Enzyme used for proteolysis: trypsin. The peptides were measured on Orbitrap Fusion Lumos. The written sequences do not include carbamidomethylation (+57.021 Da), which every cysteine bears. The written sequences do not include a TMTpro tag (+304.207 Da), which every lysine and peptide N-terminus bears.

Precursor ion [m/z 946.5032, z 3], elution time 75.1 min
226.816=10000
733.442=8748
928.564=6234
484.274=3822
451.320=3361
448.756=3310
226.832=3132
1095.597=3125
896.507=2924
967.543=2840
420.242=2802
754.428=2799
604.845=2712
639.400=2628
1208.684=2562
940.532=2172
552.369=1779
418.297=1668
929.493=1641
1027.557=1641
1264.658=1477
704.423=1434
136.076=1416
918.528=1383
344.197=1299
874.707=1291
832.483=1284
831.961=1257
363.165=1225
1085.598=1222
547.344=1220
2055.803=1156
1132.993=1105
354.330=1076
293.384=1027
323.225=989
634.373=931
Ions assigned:
| m/z | ion |
|---|---|
| 451.320 | y1 |
| 552.369 | y2 |
| 639.400 | y3 |
| 754.428 | y4 |
| 940.532 | y6 |
| 1027.557 | y7 |
| 420.242 | b1 |
| 634.373 | b3 |
| 733.442 | b4 |
| 896.507 | b5 |
| 967.543 | b6 |
| 1095.597 | b7 |
| 1208.684 | b8 |
| 363.165 | internal YAQ |
| 136.076 | Imm-Y |
Best hit: N[+0.9840]TLVYAQLMQTQNSSVDSTK
ID confidence: 99%
Could also be: n/a
Formula: C109[13C]14H203N27[15N]4O42S
Calculated monoisotopic mass: 2836.4774 Da
Share of listed intensity explained: 45%
Bonds covered: 13 of 19
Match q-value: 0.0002
Stretches of unproven order: T2-L3, M9-N13, S15-V16